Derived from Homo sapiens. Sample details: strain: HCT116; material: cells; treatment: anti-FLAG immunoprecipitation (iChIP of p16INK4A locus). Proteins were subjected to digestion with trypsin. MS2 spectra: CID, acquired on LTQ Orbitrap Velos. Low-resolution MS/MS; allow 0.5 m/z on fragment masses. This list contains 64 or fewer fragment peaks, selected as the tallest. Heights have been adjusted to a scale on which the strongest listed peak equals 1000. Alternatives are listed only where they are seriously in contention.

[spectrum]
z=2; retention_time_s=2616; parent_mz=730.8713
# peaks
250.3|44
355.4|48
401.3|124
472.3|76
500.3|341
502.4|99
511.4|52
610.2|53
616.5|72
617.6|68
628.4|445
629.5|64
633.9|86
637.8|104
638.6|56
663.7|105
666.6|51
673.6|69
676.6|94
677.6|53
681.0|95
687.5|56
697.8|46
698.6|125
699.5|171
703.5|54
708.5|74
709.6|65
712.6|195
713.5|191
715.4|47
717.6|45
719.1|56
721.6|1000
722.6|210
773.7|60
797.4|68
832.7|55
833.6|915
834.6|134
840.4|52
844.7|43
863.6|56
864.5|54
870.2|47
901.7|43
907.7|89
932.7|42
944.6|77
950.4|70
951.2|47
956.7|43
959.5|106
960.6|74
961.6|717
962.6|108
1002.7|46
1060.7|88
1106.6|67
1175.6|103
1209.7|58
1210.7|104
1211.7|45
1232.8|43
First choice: ADVDVQPYAFTTK[Label:13C(6)] [0.99]
Modified residues: a heavy SILAC label on K13
Chemical formula: C60[13C]6H99N15O22
Protein: GTP-binding protein 4 (GTPBP4, Q9BZE4)
Organism: Homo sapiens
Measured neutral mass: 1459.728 Da
Peak labels: {"y3": 355.4, "b4": 401.3, "a5": 472.3, "b5": 500.3, "y4": 502.4, "b6": 628.4, "b6 iso1": 629.5, "y11 2+": 637.8, "prec-H2O 2+": 721.6, "y7": 833.6, "y7 iso1": 834.6, "y8-NH3": 944.6, "b9": 959.5, "b9 iso1": 960.6, "y8": 961.6, "y8 iso1": 962.6, "y9": 1060.7, "b10": 1106.6, "y10": 1175.6}